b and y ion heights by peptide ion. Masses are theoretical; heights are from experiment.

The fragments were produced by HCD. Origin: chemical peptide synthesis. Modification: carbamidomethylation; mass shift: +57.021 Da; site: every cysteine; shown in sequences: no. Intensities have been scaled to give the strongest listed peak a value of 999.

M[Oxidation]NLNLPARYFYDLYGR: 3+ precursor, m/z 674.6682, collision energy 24
175.1190	37	y1
262.0856	292	b2
375.1697	226	b3
393.6927	17	y6^2+
395.2037	43	y3
463.7475	23	b8^2+
489.2126	83	b4
508.2878	89	y4
545.2791	62	b9^2+
602.2966	121	b5
618.8134	50	b10^2+
623.3148	99	y5
626.8091	31	y9^2+
662.3276	81	y10^2+
700.3450	33	b11^2+
710.8541	999	y11^2+
757.8585	24	b12^2+
767.3961	340	y12^2+
770.3865	24	b7
786.3781	176	y6
814.4005	28	b13^2+
824.4175	896	y13^2+
880.9596	434	y14^2+
933.4465	30	y7
937.9810	141	y15^2+

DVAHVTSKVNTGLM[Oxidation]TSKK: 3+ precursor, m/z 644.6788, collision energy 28
147.1128	596	y1
215.1026	328	b2
275.2078	135	y2
286.1397	93	b3
423.1987	582	b4
469.2587	145	b9^2+
498.2632	135	y9^2+
522.2671	387	b5
526.2802	101	b10^2+
547.7974	127	y10^2+
610.3229	149	y5
655.3608	171	y12^2+
661.8568	94	b13^2+
705.8847	999	y13^2+
755.4189	936	y14^2+
780.4284	329	y7
823.9484	405	y15^2+
829.4143	125	b16^2+
838.4418	220	b8
859.4669	355	y16^2+
881.4761	242	y8
893.4618	259	b17^2+
995.5190	251	y9

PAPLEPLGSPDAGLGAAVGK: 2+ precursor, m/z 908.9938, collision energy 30
147.1128	20	y1
169.0972	128	b2
204.1343	132	y2
266.1499	99	b3
303.2027	87	y3
374.2398	79	y4
379.2340	149	b4
445.2769	22	y5
478.2640	7	y11^2+
502.2984	88	y6
508.2766	483	b5
605.3293	24	b6
606.8328	6	y14^2+
615.3824	23	y7
655.3591	250	y15^2+
672.4039	69	y8
718.4134	50	b7
719.8804	59	y16^2+
743.4410	119	y9
775.4349	31	b8
824.9489	497	y18^2+
858.4680	12	y10
860.4674	82	y19^2+
862.4669	59	b9
955.5208	305	y11
1042.5527	85	y12
1074.5466	17	b11
1099.5742	188	y13
1145.5837	15	b12
1202.6052	18	b13
1212.6583	44	y14
1309.7111	999	y15
1315.6892	17	b14
1372.7107	7	b15
1438.7537	92	y16
1443.7478	15	b16
1514.7849	16	b17
1551.8376	26	y17
1613.8534	14	b18
1648.8905	22	y18